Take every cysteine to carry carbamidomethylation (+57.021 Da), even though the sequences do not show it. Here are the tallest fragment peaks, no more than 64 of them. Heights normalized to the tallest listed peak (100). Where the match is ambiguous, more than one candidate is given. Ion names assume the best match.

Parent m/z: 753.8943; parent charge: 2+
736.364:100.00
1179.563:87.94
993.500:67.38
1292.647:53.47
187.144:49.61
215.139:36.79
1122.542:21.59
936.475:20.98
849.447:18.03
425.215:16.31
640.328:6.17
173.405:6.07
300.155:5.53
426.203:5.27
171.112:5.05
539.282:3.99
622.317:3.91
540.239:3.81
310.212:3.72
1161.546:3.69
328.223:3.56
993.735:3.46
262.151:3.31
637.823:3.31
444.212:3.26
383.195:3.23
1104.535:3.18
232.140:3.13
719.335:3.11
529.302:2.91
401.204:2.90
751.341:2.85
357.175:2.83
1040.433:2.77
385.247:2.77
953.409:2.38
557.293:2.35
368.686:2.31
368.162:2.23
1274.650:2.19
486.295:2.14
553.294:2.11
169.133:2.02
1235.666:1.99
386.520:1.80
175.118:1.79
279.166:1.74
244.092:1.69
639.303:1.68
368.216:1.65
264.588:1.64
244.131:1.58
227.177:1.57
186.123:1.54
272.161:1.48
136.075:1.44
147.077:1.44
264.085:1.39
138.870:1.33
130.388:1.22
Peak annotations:
- y1, 175.12
- y2, 262.15
- y3, 425.22
- y4, 540.24
- y5, 639.30
- y6, 736.36
- y7, 849.45
- y8, 936.48
- y9, 993.50
- y10, 1122.54
- y11, 1179.56
- y12, 1292.65
- b2, 215.14
- b3, 328.22
- b4, 385.25
- y6-NH3, 719.34
- y10-H2O, 1104.54
- y11-H2O, 1161.55
- y12-H2O, 1274.65
- y12-H2O(2+), 637.82
- b3-H2O, 310.21
- b6-H2O, 553.29
- b7-H2O, 640.33
- a2, 187.14
- int. LG, 171.11
- int. IL, 227.18
- int. GEG, 244.09
- int. LGE, 300.16
- int. LGEG, 357.18
- immonium Y, 136.08
Proposed peptide: TILGEGSLPVDYSR (prob. 0.99)
Elemental formula: C66H107N17O23 | Error: +1.0 ppm | Explained intensity: 88% | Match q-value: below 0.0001 | From protein: Dihydrolipoyl dehydrogenase (lpdG, A0A0D8FY79) | Protein's organism: Ferrimicrobium acidiphilum

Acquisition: Organism(s): Ferrimicrobium acidiphilum DSM 19497. The sample: strain: DSM 19497; material: cells. Proteolysis was carried out with trypsin. Instrument: Orbitrap Fusion (fragmentation by HCD).